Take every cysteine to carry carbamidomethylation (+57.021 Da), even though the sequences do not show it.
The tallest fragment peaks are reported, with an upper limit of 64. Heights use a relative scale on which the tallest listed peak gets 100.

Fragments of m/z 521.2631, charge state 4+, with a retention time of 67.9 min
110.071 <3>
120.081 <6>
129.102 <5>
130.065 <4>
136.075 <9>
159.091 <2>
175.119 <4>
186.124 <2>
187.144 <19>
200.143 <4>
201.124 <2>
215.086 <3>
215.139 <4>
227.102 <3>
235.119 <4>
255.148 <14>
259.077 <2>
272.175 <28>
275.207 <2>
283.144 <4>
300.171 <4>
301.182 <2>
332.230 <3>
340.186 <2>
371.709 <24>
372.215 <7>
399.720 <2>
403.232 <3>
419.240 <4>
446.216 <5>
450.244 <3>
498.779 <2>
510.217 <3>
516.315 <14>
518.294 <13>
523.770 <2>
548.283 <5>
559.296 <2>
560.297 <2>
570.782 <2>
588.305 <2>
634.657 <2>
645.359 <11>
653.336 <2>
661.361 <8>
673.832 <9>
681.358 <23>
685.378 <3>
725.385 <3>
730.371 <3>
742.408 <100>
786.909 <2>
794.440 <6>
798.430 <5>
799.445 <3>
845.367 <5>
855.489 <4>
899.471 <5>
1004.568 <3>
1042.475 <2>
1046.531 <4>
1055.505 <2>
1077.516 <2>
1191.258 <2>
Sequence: M(+15.99)QPHLLGNEFTHLEFPR 98%
PTMs: oxidation on M1; Explained intensity: 27%; Bond coverage: 12 of 16; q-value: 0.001; Order not shown by the fragments: M1-H4, G7-N8
Assignments:
m/z 272.175: y2
m/z 255.148: y2-NH3
m/z 673.832: y11(2+)
m/z 661.361: y5
m/z 120.081: Imm-F
m/z 899.471: y7
m/z 798.430: y6
m/z 446.216: b4-CH4SO
m/z 548.283: y4
m/z 175.119: y1
m/z 1046.531: y8
m/z 419.240: y3
m/z 110.071: Imm-H
m/z 730.371: y12(2+)
m/z 450.244: y7(2+)
m/z 510.217: b4
m/z 588.305: y9(2+)
m/z 786.909: y13(2+)
m/z 523.770: y8(2+)
m/z 399.720: y6(2+)
m/z 259.077: b2-NH3
m/z 559.296: b5-CH4SO

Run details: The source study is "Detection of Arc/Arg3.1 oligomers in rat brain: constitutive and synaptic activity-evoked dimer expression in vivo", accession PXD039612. The sample was taken from Rattus norvegicus. DSG-crosslinked tissue lysates immunoprecipitated (anti-Arc antibody or nanobody), SDS-PAGE, Coomassie-stained bands excised, in-gel trypsin digest; nanoLC C18 with Exploris 480, FAIMS (CV -45/-65 V), DDA. Proteins were subjected to digestion with trypsin. Measured on Orbitrap Exploris 480 (HCD).